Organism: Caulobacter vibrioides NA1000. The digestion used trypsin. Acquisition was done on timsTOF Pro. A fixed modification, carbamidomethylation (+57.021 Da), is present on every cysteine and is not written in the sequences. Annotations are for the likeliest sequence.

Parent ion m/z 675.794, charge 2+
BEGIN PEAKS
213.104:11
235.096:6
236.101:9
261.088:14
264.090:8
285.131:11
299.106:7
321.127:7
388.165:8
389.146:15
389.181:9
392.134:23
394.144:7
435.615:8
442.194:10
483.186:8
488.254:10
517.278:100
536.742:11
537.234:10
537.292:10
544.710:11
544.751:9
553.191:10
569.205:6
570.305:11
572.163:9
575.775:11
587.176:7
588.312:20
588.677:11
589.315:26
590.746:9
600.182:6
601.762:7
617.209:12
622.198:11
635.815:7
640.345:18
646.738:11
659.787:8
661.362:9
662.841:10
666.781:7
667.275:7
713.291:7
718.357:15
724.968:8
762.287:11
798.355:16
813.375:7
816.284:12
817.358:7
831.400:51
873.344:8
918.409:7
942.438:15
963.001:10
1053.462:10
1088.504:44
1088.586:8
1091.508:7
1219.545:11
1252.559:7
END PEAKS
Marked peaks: 517.28 [y4] | 588.31 [y5 +A] | 831.40 [y7 +NE] | 1088.50 [y9 +EQ] | 544.75 [y9++] | 1219.55 [y10 +M] | 392.13 [b3 +MME] | 570.31 [y5-H2O] | 942.44 [y8-NH3] | 601.76 [y10-NH3++] | 617.21 [b5-NH3] | 235.10 [a2] | 667.28 [parent-NH3++]
Best hit: MMEQNEAPSWK
Match probability: 99%
Backbone bonds with an ion: 6 of 10 | Taxon: Caulobacter vibrioides | Measured neutral mass: 1349.573 Da | Order not fixed by the main ion series: N5-E6, P8-K11